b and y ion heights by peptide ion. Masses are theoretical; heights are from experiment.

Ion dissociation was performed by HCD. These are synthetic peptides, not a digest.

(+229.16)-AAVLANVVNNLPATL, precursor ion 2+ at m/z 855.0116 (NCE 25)
233.150	140	y(2)
304.187	10	y(3)
372.244	10	b(2)
401.239	999	y(4)
471.313	40	b(3)
514.324	50	y(5)
584.397	40	b(4)
742.409	20	y(7)
769.477	80	b(6)
868.545	140	b(7)
967.614	160	b(8)
1081.657	50	b(9)
1195.700	130	b(10)
1308.784	539	b(11)

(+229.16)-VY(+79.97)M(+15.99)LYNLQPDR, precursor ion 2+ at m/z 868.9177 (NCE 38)
175.119	999	y(1)
290.146	30	y(2)
329.239	729	b(1)
387.199	589	y(3)
515.257	130	y(4)
572.268	220	b(2)
628.341	110	y(5)
719.304	60	b(3)
742.384	120	y(6)
832.388	80	b(4)
905.448	110	y(7)
995.451	30	b(5)
1018.532	120	y(8)
1109.494	40	b(6)
1222.578	20	b(7)
1350.637	10	b(8)

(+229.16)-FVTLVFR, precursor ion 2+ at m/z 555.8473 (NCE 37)
175.119	819	y(1)
322.187	100	y(2)
377.239	320	b(1)
421.256	50	y(3)
476.307	240	b(2)
534.340	160	y(4)
577.355	559	b(3)
635.388	190	y(5)
690.439	999	b(4)
734.456	320	y(6)
789.507	669	b(5)
936.576	170	b(6)

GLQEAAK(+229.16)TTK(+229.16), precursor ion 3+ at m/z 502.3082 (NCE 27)
171.113	120	b(2)
299.171	140	b(3)
376.276	290	y(1)
428.214	70	b(4)
464.277	120	b(7)++
468.318	490	y(4)++
477.323	250	y(2)
499.251	80	b(5)
503.837	739	y(5)++
514.801	40	b(8)++
539.355	769	y(6)++
578.371	500	y(3)
603.877	999	y(7)++
667.906	390	y(8)++

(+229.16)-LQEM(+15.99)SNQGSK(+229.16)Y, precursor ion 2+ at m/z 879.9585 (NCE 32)
343.254	922	b(1)
471.313	768	b(2)
539.339	384	y(2)
600.355	845	b(3)
626.371	307	y(3)
683.393	999	y(4)
747.391	154	b(4)
789.422	384	b(10)++
811.451	307	y(5)
834.423	154	b(5)
925.494	538	y(6)
948.466	77	b(6)
1012.526	922	y(7)
1076.524	77	b(7)
1159.562	77	y(8)
1416.663	154	y(10)

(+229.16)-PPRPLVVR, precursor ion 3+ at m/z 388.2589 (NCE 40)
175.119	999	y(1)
274.187	120	y(2)
290.692	260	b(3)++
292.200	40	y(5)++
327.223	140	b(1)
339.218	40	b(4)++
370.250	10	y(6)++
373.256	270	y(3)
395.760	230	b(5)++
418.777	120	y(7)++
445.295	150	b(6)++
486.340	210	y(4)
583.393	609	y(5)
790.514	20	b(5)
836.547	10	y(7)
889.582	10	b(6)

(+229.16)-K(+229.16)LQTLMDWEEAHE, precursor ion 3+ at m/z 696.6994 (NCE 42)
148.060	10	y(1)
285.119	400	y(2)
294.218	60	b(1)++
350.760	60	b(2)++
356.156	60	y(3)
414.789	210	b(3)++
465.313	270	b(4)++
485.199	20	y(4)
521.855	240	b(5)++
587.375	80	b(6)++
587.428	50	b(1)
644.889	999	b(7)++
700.512	30	b(2)
737.928	80	b(8)++
802.450	70	b(9)++
828.571	40	b(3)
866.971	20	b(10)++
929.618	30	b(4)
1042.703	30	b(5)
1173.743	20	b(6)
1288.770	50	b(7)

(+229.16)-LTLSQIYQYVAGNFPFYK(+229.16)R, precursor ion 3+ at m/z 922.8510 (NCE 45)
175.119	190	y(1)
343.254	340	b(1)
444.302	460	b(2)
470.284	30	y(5)++
532.377	30	y(2)
543.819	20	y(6)++
557.386	390	b(3)
644.418	380	b(4)
695.440	40	y(3)
772.477	999	b(5)
842.509	20	y(4)
885.561	390	b(6)
939.561	170	y(5)
1048.624	120	b(7)
1086.630	50	y(6)
1176.683	50	b(8)
1257.694	100	y(8)
1328.731	100	y(9)
1427.800	50	y(10)
1590.863	30	y(11)

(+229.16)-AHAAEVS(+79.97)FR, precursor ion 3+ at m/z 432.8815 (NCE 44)
175.119	340	y(1)
219.637	959	b(2)++
245.096	30	y(3)++
255.155	220	b(3)++
290.674	60	b(4)++
301.207	999	b(1)
322.187	120	y(2)
355.195	20	b(5)++
438.266	929	b(2)
509.303	90	b(3)
580.340	30	b(4)
709.383	10	b(5)

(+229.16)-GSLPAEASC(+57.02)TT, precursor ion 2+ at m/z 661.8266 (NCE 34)
120.066	60	y(1)
221.113	200	y(2)
287.192	20	b(1)
374.224	120	b(2)
381.144	90	y(3)
468.176	20	y(4)
487.308	999	b(3)
584.361	40	b(4)
655.398	619	b(5)
784.440	809	b(6)
836.345	20	y(8)
855.477	460	b(7)
942.509	400	b(8)
1102.540	90	b(9)

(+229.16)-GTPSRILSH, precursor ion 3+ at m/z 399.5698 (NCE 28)
156.077	809	y(1)
243.109	90	y(2)
356.193	30	y(3)
364.716	150	b(5)++
388.239	110	b(2)
405.235	20	y(7)++
421.258	70	b(6)++
469.277	30	y(4)
477.800	230	b(7)++
521.316	999	b(8)++
572.324	20	b(4)
712.410	20	y(6)
809.463	30	y(7)

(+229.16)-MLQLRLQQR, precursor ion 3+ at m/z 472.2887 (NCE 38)
175.119	999	y(1)
303.178	220	y(2)
350.714	60	y(5)++
361.211	799	b(1)
407.256	80	y(6)++
431.236	460	y(3)
436.273	549	b(5)++
471.286	80	y(7)++
474.295	999	b(2)
492.815	160	b(6)++
527.828	350	y(8)++
544.320	879	y(4)
556.844	529	b(7)++
602.353	749	b(3)
620.873	470	b(8)++
700.421	50	y(5)
715.437	170	b(4)

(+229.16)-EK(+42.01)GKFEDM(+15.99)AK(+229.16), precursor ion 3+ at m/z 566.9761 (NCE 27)
297.678	170	y(3)++
355.191	200	y(4)++
357.721	90	b(4)++
376.276	889	y(1)
419.713	50	y(5)++
431.255	130	b(5)++
447.313	999	y(2)
493.247	150	y(6)++
495.777	140	b(6)++
553.290	100	b(7)++
585.805	30	y(8)++
594.348	410	y(3)
626.808	60	b(8)++
709.375	679	y(4)
714.435	50	b(4)
838.418	200	y(5)
861.503	40	b(5)
985.486	80	y(6)
990.546	50	b(6)
1105.573	30	b(7)